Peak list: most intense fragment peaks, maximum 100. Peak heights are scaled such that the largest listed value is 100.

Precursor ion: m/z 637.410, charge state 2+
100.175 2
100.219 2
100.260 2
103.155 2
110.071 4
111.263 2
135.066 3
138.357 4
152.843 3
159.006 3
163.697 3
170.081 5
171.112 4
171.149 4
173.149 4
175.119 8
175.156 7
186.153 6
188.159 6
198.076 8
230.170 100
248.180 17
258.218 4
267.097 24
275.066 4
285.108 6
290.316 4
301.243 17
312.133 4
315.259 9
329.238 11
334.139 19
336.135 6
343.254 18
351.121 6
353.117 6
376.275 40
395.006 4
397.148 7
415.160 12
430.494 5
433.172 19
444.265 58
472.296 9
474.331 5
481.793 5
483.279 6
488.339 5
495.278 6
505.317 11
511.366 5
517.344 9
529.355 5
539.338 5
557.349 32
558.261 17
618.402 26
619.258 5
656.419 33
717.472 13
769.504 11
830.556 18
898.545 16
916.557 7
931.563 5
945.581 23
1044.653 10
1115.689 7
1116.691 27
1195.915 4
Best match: [+229.1629]-LVDVLEK[+229.1629]
Conf.: toss-up
Not ruled out: [+229.1629]-IVDVIEK[+229.1629] (toss-up)
Assignments (best match): 376.275 [y_1] | 505.317 [y_2] | 618.402 [y_3] | 717.472 [y_4] | 931.563 [y_6] | 343.254 [b_1] | 557.349 [b_3] | 656.419 [b_4] | 769.504 [b_5] | 898.545 [b_6] | 539.338 [b_3-H2O] | 315.259 [a_1] | 529.355 [a_3] | 230.170 [intact tag]

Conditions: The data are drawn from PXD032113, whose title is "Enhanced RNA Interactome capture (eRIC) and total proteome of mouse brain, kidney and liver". The sample derives from Mus musculus. Experimental condition: strain: C57BL/6J; genotype: wild type. Digestion was done with trypsin. Source instrument: Orbitrap Fusion Lumos.